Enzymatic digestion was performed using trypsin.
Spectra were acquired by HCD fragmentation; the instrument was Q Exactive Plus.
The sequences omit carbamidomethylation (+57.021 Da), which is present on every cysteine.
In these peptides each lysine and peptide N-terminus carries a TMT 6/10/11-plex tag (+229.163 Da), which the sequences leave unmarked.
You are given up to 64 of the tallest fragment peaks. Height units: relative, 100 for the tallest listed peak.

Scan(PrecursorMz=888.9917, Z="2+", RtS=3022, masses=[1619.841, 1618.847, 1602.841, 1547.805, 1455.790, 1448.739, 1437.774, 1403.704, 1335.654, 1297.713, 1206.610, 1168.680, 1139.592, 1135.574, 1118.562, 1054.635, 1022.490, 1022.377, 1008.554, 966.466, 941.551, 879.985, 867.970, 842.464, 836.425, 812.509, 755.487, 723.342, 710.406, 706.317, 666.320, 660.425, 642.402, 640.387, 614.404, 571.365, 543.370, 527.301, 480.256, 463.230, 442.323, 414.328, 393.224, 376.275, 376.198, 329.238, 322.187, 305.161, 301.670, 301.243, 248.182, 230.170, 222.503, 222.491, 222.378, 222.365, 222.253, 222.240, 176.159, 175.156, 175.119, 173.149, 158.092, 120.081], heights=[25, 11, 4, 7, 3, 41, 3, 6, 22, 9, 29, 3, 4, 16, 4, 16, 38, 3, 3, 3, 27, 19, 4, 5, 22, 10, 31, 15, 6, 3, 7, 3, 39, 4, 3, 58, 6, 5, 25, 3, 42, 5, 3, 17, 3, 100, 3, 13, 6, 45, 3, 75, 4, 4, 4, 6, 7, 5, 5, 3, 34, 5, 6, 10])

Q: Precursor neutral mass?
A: By the relation M = (m/z − 1.00728) × 2, M is 1775.969 Da.

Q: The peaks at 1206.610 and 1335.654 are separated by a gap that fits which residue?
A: A gap of 129.044 fits glutamate (E), residue mass 129.043.

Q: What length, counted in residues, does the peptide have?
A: Peptide length = 15 residues.

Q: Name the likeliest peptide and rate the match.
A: VIEALGEIGGESAFR
Confidence: 0.99
Also possible: none

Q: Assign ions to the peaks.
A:
* 120.081 = imm(F)
* 158.092 = y1-NH3
* 175.119 = y1
* 230.170 = intact tag
* 301.243 = a1
* 305.161 = y2-NH3
* 322.187 = y2
* 329.238 = b1
* 376.198 = y3-NH3
* 393.224 = y3
* 414.328 = a2
* 442.323 = b2
* 463.230 = y4-NH3
* 480.256 = y4
* 543.370 = a3
* 571.365 = b3
* 614.404 = a4
* 642.402 = b4
* 666.320 = y6
* 706.317 = y7-NH3
* 723.342 = y7
* 755.487 = b5
* 812.509 = b6
* 836.425 = y8
* 879.985 = precursor-H2O²⁺
* 941.551 = b7
* 1022.490 = y10
* 1054.635 = b8
* 1135.574 = y11
* 1168.680 = b10
* 1206.610 = y12
* 1297.713 = b11
* 1335.654 = y13
* 1437.774 = b13-H2O
* 1448.739 = y14
* 1455.790 = b13

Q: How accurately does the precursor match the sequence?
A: The error is +3.8 ppm, given a calculated m/z of 888.9883.

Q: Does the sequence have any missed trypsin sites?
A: No, none.

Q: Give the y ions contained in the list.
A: y1, y2, y3, y4, y6, y7, y8, y10, y11, y12, y13 and y14.